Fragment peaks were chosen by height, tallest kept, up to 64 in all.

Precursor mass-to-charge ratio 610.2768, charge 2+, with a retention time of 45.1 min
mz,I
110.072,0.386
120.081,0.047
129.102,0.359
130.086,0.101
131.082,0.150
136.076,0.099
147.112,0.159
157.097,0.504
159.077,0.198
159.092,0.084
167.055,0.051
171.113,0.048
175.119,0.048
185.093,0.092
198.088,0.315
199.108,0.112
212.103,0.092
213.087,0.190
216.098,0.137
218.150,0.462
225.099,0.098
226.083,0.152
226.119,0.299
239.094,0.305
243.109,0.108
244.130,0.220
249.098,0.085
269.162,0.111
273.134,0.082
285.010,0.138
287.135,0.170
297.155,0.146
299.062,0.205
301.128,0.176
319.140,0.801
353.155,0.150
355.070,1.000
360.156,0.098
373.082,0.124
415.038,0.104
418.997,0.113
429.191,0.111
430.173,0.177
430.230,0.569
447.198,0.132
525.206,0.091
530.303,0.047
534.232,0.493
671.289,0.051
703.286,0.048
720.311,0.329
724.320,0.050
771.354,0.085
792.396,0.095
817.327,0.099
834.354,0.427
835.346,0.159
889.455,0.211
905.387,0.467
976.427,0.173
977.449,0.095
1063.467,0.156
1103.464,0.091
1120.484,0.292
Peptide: VGSAANWSQHY
How sure: almost certain
PTMs: none
Formula: C54H74N16O17
Monoisotopic mass: 1218.5418 Da
Error: -2.2 ppm
Intensity explained: 56%
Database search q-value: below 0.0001
Source protein: DUF3700 domain-containing protein (A0A3Q7I7U0)
Residues: 241-251
Taxon: Solanum lycopersicum
Measured neutral mass: 1218.539 Da
Order not shown by the fragments: H10-Y11
Ion assignments: 110.072 imm H, 129.102 a2, 131.082 int. SA-CO, 136.076 imm Y, 157.097 b2, 159.077 int. SA, 159.092 imm W, 198.088 int. SQ-H2O, 216.098 int. SQ, 226.119 b3-H2O, 244.130 b3, 287.135 int. GSAA, 297.155 b4-H2O, 301.128 y2-H2O, 319.140 y2, 353.155 int. SQH, 429.191 y3-H2O, 430.173 y3-NH3, 447.198 y3, 534.232 y4, 703.286 y5-NH3, 720.311 y5, 817.327 y6-NH3, 834.354 y6, 905.387 y7, 976.427 y8, 1063.467 y9, 1103.464 y10-NH3, 1120.484 y10

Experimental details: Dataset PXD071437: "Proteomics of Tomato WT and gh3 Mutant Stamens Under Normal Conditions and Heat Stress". The sample was prepared from Solanum lycopersicum. Proteomes of tomato Micro-Tom wild type and gh3 mutant stamens are compared. Stamens from 10 mm buds were sampled under normal conditions and after 5 days of heat stress. The design tests genotype and heat effects. Sample conditions: strain: Micro-Tom; material: stamens from 10 mm floral buds. The proteins were cleaved with trypsin. Measurements were performed with Q Exactive as the instrument.